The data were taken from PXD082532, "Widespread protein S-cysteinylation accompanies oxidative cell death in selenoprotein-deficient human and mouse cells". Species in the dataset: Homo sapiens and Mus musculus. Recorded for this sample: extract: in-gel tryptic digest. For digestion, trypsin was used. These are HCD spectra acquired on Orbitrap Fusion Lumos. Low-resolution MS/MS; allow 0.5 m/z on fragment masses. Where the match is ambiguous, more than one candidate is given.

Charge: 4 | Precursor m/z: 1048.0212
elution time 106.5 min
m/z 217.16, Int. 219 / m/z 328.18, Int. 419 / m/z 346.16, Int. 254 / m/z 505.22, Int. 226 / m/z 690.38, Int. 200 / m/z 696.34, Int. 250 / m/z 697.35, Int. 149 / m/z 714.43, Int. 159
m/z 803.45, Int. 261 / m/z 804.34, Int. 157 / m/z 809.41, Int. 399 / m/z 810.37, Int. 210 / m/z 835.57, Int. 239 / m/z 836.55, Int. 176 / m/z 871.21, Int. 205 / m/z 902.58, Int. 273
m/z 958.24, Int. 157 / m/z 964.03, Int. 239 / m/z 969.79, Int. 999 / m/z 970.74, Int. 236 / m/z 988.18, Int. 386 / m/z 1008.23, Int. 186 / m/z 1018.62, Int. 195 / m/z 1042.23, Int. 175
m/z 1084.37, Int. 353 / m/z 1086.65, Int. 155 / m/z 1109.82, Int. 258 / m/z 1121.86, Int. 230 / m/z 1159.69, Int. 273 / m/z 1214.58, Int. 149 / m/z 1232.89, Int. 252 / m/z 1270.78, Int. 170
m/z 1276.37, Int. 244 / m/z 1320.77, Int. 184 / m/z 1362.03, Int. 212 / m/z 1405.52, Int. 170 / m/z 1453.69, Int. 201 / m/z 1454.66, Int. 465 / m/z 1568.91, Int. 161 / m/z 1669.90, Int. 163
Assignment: [Gln->pyro-Glu]-QVASPFTLIIDDPSGNSFVENPHAPQKDDALVITHYNR, 0.99
PTMs: cyclisation to pyroglutamate on the N-terminus
Theoretical neutral mass: 4188.0552 Da
Bonds covered: 17 of 37
From protein: Zinc finger protein ZPR1 (ZPR1, O75312)
Position in protein: 187-224
Taxon: Homo sapiens
Order not fixed by the main ion series: Q1-T7, G15-N16, F18-V19, E20-N21, P22-H23, P25-D29, A30-L31, T34-R38
Peaks accounted for: 690.38 y5+ | 696.34 b7-H2O+ | 697.35 b7-H2O+ M+1 | 714.43 b7+ | 803.45 y6+ | 804.34 y6+ M+1 | 809.41 b8-H2O+ | 810.37 b8-H2O+ M+1 | 835.57 y14++ | 871.21 y15++ | 902.58 y7+ | 969.79 y26+++ | 988.18 y17++ | 1008.23 y27+++ | 1042.23 b20-H2O++ | 1086.65 y9+ | 1109.82 y19++ | 1121.86 y30+++ | 1232.89 y21++ | 1276.37 y22++ | 1362.03 y24++ | 1405.52 y25++ | 1453.69 y26++ | 1568.91 y28++ | 1669.90 y14+